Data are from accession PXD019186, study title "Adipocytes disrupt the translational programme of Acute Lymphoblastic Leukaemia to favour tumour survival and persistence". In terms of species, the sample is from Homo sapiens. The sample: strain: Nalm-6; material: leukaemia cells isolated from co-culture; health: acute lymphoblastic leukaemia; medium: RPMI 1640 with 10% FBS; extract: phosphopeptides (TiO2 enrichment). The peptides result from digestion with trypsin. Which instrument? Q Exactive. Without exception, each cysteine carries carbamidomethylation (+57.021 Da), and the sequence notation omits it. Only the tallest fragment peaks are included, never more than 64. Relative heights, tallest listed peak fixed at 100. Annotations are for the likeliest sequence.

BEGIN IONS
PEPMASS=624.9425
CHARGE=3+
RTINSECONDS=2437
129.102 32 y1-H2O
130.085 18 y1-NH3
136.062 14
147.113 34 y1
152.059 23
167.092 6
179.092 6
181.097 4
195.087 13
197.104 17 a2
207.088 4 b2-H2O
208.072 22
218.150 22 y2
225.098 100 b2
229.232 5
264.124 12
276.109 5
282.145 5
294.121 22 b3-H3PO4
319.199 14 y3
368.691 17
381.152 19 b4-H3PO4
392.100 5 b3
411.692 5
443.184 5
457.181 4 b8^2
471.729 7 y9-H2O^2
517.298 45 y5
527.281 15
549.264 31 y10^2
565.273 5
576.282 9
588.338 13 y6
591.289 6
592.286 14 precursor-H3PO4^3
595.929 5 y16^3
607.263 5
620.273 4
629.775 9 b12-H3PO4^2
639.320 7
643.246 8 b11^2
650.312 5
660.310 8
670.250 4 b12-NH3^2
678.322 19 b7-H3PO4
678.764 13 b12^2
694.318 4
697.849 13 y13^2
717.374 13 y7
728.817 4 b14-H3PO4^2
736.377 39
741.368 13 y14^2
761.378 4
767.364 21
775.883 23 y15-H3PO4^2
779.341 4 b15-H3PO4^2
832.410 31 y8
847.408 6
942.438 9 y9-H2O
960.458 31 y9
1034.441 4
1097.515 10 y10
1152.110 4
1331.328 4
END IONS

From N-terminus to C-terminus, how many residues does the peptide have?
Length: 17 residues.

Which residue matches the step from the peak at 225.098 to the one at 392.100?
A residue mass of 166.998, that of serine (S) with phosphorylation, matches the observed gap of 167.002.

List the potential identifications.
SHS[Phospho]SPSLHQDEAPTTAK (prob. 0.95)